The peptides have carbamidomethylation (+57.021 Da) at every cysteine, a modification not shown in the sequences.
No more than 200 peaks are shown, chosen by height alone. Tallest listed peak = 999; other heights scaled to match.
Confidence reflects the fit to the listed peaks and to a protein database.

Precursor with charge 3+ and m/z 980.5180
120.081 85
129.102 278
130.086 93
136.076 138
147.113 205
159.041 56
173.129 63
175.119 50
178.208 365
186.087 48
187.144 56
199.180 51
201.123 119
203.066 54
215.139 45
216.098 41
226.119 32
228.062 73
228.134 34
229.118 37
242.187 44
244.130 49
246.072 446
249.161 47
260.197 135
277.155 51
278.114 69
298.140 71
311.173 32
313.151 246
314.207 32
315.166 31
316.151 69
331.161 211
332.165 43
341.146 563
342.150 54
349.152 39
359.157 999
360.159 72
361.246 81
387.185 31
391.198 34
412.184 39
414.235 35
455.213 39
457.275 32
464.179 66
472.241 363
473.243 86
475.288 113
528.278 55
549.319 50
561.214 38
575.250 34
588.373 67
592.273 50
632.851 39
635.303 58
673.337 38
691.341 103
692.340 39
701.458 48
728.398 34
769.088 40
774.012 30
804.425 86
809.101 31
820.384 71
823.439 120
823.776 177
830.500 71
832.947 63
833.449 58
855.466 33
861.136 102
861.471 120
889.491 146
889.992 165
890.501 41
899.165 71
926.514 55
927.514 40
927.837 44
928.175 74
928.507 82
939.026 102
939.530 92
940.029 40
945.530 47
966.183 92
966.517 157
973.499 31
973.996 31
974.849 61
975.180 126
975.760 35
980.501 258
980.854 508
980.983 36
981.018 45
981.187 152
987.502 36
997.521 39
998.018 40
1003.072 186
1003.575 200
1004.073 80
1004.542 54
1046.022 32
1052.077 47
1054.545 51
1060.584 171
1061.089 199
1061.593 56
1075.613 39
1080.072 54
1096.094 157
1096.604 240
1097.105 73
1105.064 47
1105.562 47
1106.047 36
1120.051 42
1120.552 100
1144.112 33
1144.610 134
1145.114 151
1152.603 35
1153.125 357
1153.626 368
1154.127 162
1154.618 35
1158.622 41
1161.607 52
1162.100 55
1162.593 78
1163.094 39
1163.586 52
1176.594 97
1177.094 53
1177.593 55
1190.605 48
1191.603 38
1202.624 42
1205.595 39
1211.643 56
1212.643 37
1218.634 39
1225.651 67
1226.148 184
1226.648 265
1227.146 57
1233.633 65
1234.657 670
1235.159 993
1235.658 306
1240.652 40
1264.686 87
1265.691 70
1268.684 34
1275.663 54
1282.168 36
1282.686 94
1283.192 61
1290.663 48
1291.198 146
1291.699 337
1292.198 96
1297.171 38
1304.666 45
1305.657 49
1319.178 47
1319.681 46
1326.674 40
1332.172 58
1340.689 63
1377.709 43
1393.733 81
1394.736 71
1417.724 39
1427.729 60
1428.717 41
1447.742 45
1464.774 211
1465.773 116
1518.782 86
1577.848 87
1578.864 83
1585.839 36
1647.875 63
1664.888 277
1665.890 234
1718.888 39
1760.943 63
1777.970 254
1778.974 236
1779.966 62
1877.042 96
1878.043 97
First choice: (+42.01)-DSLIYNADKVISIAEYRDEILNTLK via the M+1 peak
Estimated probability: 0.90
Calculated monoisotopic mass: 2937.5335 Da
Backbone bonds with an ion: 22 of 24
Neutral mass: 2938.532 Da (M+1 peak)
Stretches of unproven order: S2-L3, Y16-R17
Peak assignments: 129.10 (y1-H2O); 130.09 (y1-NH3); 136.08 (immonium Y); 147.11 (y1); 242.19 (y2-H2O); 260.20 (y2); 314.21 (int. SLI); 315.17 (int. ADK); 349.15 (int. YNA); 361.25 (y3); 391.20 (int. IYN); 414.24 (int. ADKV); 457.28 (y4-H2O); 464.18 (int. YNAD); 475.29 (y4); 588.37 (y5); 632.85 (y10^2); 701.46 (y6); 830.50 (y7); 832.95 (y14^2); 833.45 (y14^2 iso1); 861.14 (y22^3); 861.47 (y22^3 iso1); 889.49 (y15^2); 889.99 (y15^2 iso1); 890.50 (y15^2 iso2); 927.84 (y24^3); 928.18 (y24^3 iso1); 928.51 (y24^3 iso2); 939.03 (y16^2); 939.53 (y16^2 iso1); 940.03 (y16^2 iso2); 945.53 (y8); 997.52 (b17^2); 998.02 (b17^2 iso1); 1003.07 (y17^2); 1003.58 (y17^2 iso1); 1004.07 (y17^2 iso2); 1046.02 (b18-H2O^2); 1052.08 (y18-NH3^2); 1060.58 (y18^2); 1061.09 (y18^2 iso1); 1061.59 (y18^2 iso2); 1096.09 (y19^2); 1096.60 (y19^2 iso1); 1097.11 (y19^2 iso2); 1144.11 (y20-H2O^2); 1144.61 (y20-NH3^2); 1145.11 (y20-NH3^2 iso1); 1153.13 (y20^2); 1153.63 (y20^2 iso1); 1154.13 (y20^2 iso2); 1154.62 (y20^2 iso3); 1225.65 (y21-H2O^2); 1226.15 (y21-NH3^2); 1226.65 (y21-NH3^2 iso1); 1227.15 (y21-NH3^2 iso2); 1234.66 (y21^2); 1235.16 (y21^2 iso1); 1235.66 (y21^2 iso2); 1264.69 (y10); 1265.69 (y10 iso1); 1282.69 (y22-NH3^2); 1283.19 (y22-NH3^2 iso1); 1291.20 (y22^2); 1291.70 (y22^2 iso1); 1292.20 (y22^2 iso2); 1393.73 (y11); 1394.74 (y11 iso1); 1447.74 (y12-NH3); 1464.77 (y12); 1465.77 (y12 iso1); 1577.85 (y13); 1578.86 (y13 iso1); 1647.88 (y14-NH3); 1664.89 (y14); 1665.89 (y14 iso1); 1760.94 (y15-NH3); 1777.97 (y15); 1778.97 (y15 iso1); 1779.97 (y15 iso2); 1877.04 (y16); 1878.04 (y16 iso1)

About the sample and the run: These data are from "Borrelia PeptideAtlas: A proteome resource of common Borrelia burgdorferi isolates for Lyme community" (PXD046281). The biological material was derived from Borreliella burgdorferi. Recorded for this sample: run type: fraction series; strain: B31-5A4; extract: total proteome, high pH reversed-phase fractionation; fraction: fraction 7.